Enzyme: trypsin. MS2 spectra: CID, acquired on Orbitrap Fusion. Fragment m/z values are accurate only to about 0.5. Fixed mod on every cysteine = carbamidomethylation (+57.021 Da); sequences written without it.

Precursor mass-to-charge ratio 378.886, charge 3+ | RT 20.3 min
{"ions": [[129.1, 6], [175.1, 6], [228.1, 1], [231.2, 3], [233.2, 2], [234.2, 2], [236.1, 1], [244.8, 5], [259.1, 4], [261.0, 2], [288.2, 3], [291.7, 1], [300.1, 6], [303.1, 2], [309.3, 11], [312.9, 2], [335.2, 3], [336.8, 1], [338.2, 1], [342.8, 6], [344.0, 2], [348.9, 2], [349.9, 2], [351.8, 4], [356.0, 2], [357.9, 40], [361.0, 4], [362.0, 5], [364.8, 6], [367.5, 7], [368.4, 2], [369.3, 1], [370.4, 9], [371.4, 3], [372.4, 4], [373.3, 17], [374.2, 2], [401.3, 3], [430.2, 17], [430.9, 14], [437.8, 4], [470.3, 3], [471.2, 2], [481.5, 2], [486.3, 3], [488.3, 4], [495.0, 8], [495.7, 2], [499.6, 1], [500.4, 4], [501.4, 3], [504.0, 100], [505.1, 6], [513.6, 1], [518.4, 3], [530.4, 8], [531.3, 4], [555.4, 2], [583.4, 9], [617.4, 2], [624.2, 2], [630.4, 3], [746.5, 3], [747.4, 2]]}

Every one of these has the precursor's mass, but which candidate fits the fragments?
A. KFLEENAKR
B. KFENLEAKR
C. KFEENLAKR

A, namely KFLEENAKR.

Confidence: 0.99
What each peak is: 175.1 is y1+; 244.8 is y4++; 309.3 is y5++; 430.2 is y7++; 488.3 is y4+; 495.0 is y8-H2O++; 504.0 is y8++; 518.4 is b4+; 746.5 is y6+; 747.4 is y6+ isotope